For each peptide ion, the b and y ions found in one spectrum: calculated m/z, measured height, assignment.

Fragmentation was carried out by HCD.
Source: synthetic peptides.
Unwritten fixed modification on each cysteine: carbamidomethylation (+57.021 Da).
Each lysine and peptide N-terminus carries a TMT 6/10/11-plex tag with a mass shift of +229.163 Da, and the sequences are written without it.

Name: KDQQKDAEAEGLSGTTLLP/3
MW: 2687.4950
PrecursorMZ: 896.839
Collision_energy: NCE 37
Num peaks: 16
116.071 57 y1
229.155 15 y2
351.731 44 b2^2
587.428 18 b1
702.455 23 b2
715.932 100 b6^2
751.451 9 b7^2
815.972 58 b8^2
851.491 30 b9^2
916.012 62 b10^2
944.523 100 b11^2
1001.065 73 b12^2
1044.581 24 b13^2
1073.091 30 b14^2
1123.615 13 b15^2
1174.139 20 b16^2

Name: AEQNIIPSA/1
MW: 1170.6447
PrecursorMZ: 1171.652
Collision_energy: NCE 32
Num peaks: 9
274.140 4 y3
301.207 5 b1
387.224 1 y4
430.250 12 b2
558.308 13 b3
672.351 68 b4
785.435 100 b5
898.520 78 b6
1082.604 2 b8

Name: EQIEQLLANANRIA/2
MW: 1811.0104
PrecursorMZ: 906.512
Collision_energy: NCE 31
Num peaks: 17
359.213 89 b1
473.283 11 y4
487.271 100 b2
542.316 22 y10^2
544.320 11 y5
600.355 56 b3
658.363 22 y6
729.400 100 y7
842.484 44 y8
857.457 67 b5
955.568 33 y9
970.541 44 b6
1083.625 56 y10
1154.662 11 b8
1212.670 33 y11
1325.754 11 y12
1453.812 11 y13

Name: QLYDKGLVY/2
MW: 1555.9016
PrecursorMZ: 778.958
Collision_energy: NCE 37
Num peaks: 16
182.081 3 y1
281.150 2 y2
358.229 69 b1
471.313 40 b2
553.834 22 b5^2
582.345 54 b6^2
634.376 19 b3
638.887 100 b7^2
688.421 54 b8^2
749.403 93 b4
808.513 63 y5
923.540 21 y6
1086.603 22 y7
1106.661 3 b5
1163.682 3 b6
1199.687 29 y8

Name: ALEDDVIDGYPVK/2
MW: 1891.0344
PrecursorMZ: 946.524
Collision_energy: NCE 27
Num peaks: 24
301.207 19 b1
376.276 46 y1
414.291 16 b2
475.344 2 y2
543.334 18 b3
572.397 99 y3
658.361 37 b4
735.460 8 y4
773.388 50 b5
792.482 100 y5
872.456 27 b6
907.509 22 y6
985.540 20 b7
1020.593 17 y7
1100.567 82 b8
1119.661 19 y8
1157.589 16 b9
1234.688 19 y9
1320.652 36 b10
1349.715 8 y10
1417.705 1 b11
1478.758 5 y11
1516.773 9 b12
1591.842 6 y12

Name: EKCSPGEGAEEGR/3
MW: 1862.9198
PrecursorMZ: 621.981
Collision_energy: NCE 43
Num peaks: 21
175.119 86 y1
181.095 36 y3^2
232.140 100 y2
358.739 12 b2^2
359.213 42 b1
361.183 44 y3
438.754 22 b3^2
482.270 40 b4^2
559.307 28 b6^2
618.284 54 y6
623.829 48 b7^2
652.339 94 b8^2
687.858 34 b9^2
752.379 30 b10^2
753.364 32 y12^2
804.348 26 y8
816.901 18 b11^2
845.411 32 b12^2
901.401 52 y9
988.433 14 y10
1148.464 12 y11

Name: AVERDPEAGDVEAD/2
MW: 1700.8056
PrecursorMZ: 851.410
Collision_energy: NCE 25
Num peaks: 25
134.045 1 y1
205.082 2 y2
301.207 4 b1
334.124 2 y3
400.276 3 b2
433.193 1 y4
513.775 10 b7^2
529.318 6 b3
549.293 4 b8^2
577.804 3 b9^2
635.317 100 b10^2
676.278 3 y7
684.852 21 b11^2
749.373 72 b12^2
784.891 64 b13^2
800.446 42 b5
902.374 29 y9
1026.542 3 b7
1097.579 2 b8
1173.502 3 y11
1269.627 2 b10
1302.544 2 y12
1368.696 2 b11
1401.613 2 y13
1497.738 1 b12

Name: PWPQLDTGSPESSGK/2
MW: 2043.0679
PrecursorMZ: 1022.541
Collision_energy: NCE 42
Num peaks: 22
327.223 24 b1
376.276 39 y1
433.297 45 y2
513.302 100 b2
520.329 31 y3
607.361 39 y4
610.355 3 b3
736.404 4 y5
738.414 21 b4
833.457 53 y6
851.498 5 b5
920.489 11 y7
966.525 14 b6
977.510 10 y8
1067.572 3 b7
1078.558 15 y9
1124.594 3 b8
1193.585 7 y10
1211.626 2 b9
1306.669 3 y11
1437.721 1 b11
1531.780 4 y13

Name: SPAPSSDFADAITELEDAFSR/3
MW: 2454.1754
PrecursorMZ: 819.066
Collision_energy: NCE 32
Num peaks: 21
175.119 10 y1
262.151 13 y2
317.202 8 b1
409.219 9 y3
480.257 18 y4
485.292 90 b3
595.283 23 y5
669.377 14 b5
724.326 29 y6
756.409 7 b6
837.410 36 y7
871.436 57 b7
966.453 30 y8
1018.504 11 b8
1067.500 100 y9
1180.584 15 y10
1204.568 13 b10
1251.622 11 y11
1275.605 23 b11
1366.649 12 y12
1388.690 7 b12

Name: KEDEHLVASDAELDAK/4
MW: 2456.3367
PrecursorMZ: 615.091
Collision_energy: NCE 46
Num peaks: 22
358.739 2 b2^2
366.538 15 b5^3
376.276 23 y1
404.233 5 b6^3
416.252 49 b3^2
437.255 2 b7^3
447.313 38 y2
460.934 1 b8^3
480.774 59 b4^2
528.287 1 b10^3
549.303 100 b5^2
562.340 29 y3
587.428 1 b1
605.845 24 b6^2
655.379 7 b7^2
675.424 6 y4
690.898 2 b8^2
791.927 3 b10^2
804.466 1 y5
831.498 6 b3
960.540 5 b4
1097.599 1 b5